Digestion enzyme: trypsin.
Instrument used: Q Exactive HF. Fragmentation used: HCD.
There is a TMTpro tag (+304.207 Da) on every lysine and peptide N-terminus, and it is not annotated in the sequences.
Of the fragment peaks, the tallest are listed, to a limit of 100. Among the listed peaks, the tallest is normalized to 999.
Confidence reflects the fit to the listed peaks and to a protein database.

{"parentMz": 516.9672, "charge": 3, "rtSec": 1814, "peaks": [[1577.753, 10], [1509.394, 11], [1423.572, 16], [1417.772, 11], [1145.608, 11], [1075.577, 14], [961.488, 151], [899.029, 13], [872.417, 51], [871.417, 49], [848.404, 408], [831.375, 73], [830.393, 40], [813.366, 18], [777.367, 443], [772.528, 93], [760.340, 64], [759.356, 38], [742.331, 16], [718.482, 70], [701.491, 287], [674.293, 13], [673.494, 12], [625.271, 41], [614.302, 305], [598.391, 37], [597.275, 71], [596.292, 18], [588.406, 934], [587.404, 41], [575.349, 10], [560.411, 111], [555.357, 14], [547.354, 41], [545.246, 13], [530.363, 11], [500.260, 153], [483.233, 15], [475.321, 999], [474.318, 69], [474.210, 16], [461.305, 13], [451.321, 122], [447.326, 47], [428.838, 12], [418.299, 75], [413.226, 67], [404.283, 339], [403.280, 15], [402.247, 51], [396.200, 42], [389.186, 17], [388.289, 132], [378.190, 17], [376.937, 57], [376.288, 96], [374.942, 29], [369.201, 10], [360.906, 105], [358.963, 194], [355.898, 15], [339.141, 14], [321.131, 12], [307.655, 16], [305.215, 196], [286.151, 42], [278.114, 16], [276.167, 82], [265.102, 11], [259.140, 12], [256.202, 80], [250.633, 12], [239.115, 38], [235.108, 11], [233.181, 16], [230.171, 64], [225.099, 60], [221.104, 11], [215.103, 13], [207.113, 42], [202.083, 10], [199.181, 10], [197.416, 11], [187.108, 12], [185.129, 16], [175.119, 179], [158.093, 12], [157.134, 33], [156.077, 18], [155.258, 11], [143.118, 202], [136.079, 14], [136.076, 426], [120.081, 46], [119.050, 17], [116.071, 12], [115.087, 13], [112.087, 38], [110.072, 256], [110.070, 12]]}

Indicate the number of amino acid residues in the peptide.
11 residues long.

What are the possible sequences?
VAILAYNSHTR, probability 0.99

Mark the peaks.
- 110.072: Imm-H
- 112.087: Imm-R-NH3
- 136.076: Imm-Y
- 157.134: int(AI-CO)
- 158.093: y1-NH3
- 175.119: y1
- 185.129: int(AI)
- 202.083: int(NS)
- 207.113: int(AY-CO)
- 221.104: int(HT-H2O)
- 225.099: int(SH)
- 235.108: int(AY)
- 239.115: int(HT)
- 250.633: y4^2+
- 259.140: y2-NH3
- 276.167: y2
- 278.114: int(YN)
- 305.215: cleaved tag
- 307.655: y5^2+
- 321.131: int(NSH-H2O)
- 339.141: int(NSH)
- 376.288: a1
- 389.186: y6^2+
- 396.200: y3-NH3
- 404.283: b1
- 413.226: y3
- 447.326: a2
- 475.321: b2
- 483.233: y4-NH3
- 500.260: y4
- 560.411: a3
- 588.406: b3
- 596.292: y5-H2O
- 597.275: y5-NH3
- 614.302: y5
- 673.494: a4
- 701.491: b4
- 759.356: y6-H2O
- 760.340: y6-NH3
- 772.528: b5
- 777.367: y6
- 830.393: y7-H2O
- 831.375: y7-NH3
- 848.404: y7
- 961.488: y8
- 1145.608: y10

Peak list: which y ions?
y1, y2, y3, y4, y5, y6, y7, y8 and y10.

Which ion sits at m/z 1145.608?
The signal at m/z 1145.608 is annotated y10: the last 10 residues (AILAYNSHTR), charge 1+.

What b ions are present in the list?
b1, b2, b3, b4 and b5.

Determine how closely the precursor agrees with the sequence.
The calculated m/z comes out at 516.9654, for an error of +3.4 ppm.